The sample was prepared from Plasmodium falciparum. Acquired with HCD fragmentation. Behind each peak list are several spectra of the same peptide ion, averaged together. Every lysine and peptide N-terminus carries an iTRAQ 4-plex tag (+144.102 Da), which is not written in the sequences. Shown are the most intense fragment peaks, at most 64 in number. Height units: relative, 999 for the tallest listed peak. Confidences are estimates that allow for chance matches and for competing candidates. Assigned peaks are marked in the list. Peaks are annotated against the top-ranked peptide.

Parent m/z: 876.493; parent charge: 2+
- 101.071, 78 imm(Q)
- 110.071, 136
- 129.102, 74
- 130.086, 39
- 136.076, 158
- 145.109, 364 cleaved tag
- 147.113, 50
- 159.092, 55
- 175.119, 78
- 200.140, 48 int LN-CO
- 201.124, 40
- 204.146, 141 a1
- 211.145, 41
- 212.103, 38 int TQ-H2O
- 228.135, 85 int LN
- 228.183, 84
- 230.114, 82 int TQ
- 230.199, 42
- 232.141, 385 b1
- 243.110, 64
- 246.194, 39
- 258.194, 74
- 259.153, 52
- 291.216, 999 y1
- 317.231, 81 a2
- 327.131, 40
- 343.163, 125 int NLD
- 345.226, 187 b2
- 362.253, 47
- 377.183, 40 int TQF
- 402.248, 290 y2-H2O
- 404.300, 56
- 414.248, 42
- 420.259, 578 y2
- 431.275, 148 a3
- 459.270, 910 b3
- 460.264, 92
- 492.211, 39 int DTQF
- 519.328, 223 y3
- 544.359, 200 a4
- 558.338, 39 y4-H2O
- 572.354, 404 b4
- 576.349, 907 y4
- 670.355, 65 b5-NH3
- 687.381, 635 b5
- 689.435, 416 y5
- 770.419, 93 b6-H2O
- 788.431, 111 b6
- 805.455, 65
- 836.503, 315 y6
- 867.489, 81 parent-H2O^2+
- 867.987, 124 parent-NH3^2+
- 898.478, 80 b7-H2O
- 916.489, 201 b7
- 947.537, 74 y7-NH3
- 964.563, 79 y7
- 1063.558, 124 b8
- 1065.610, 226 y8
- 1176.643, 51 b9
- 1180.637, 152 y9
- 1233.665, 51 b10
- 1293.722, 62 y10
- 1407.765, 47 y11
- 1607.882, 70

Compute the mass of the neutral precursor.
In daltons, 1750.971, from (m/z − 1.00728) × 2.

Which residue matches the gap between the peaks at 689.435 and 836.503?
The separation is 147.068, consistent with phenylalanine (F) at residue mass 147.068.

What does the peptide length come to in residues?
The peptide has 13 residues.

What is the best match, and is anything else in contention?
1. SLNLDTQFLGVEK	secure, 99%

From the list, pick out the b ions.
b1, b2, b3, b4, b5, b6, b7, b8, b9 and b10.

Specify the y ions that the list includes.
y1, y2, y3, y4, y5, y6, y7, y8, y9, y10 and y11.

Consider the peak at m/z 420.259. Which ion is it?
The ion y2 gives the peak at m/z 420.259; it corresponds to the last 2 residues (EK), charge 1+.